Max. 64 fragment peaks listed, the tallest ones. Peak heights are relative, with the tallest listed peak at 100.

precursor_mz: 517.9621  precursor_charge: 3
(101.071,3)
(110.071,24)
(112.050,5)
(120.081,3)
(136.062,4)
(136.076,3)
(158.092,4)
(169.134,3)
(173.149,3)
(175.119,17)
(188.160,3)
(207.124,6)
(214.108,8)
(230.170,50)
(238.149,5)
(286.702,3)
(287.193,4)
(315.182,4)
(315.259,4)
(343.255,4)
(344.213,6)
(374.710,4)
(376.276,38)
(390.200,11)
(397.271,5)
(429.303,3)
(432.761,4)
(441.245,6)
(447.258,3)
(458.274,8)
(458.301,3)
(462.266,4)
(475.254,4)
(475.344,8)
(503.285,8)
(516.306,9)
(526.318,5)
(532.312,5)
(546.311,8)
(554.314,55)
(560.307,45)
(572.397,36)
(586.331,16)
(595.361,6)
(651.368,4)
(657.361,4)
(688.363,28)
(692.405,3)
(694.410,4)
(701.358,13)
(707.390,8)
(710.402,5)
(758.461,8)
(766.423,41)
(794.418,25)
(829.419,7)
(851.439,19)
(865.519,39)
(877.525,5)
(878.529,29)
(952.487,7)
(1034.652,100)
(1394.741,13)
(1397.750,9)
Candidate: (tmt)-C(cam)LGPHGEPVK(tmt)
Confidence: 99%
Also possible: -
Precursor mass error: -0.0 ppm
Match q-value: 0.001
From protein: Mucin-5AC (MUC5AC, P98088)
Location: 5278-5287
Protein's organism: Homo sapiens
Order not shown by the fragments: none
Marked peaks: 110.071 = Imm-H | 230.170 = cleaved tag | 286.702 = y3++ | 376.276 = y1+ | 390.200 = b1+ | 475.344 = y2+ | 503.285 = b2+ | 532.312 = a3+ | 560.307 = b3+ | 572.397 = y3+ | 657.361 = b4+ | 758.461 = y5+ | 766.423 = a5+ | 794.418 = b5+ | 851.439 = b6+

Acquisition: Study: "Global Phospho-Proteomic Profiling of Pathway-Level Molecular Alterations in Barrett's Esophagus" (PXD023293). Sample from Homo sapiens. Sample details: material: esophageal biopsy; multiplexed: Barrett's esophagus, paired adjacent normal and non-Barrett's control biopsies. Digested with trypsin. Analysis was carried out on Q Exactive HF-X. Fragment peaks have been charge-reduced to 1+ wherever their charge could be determined.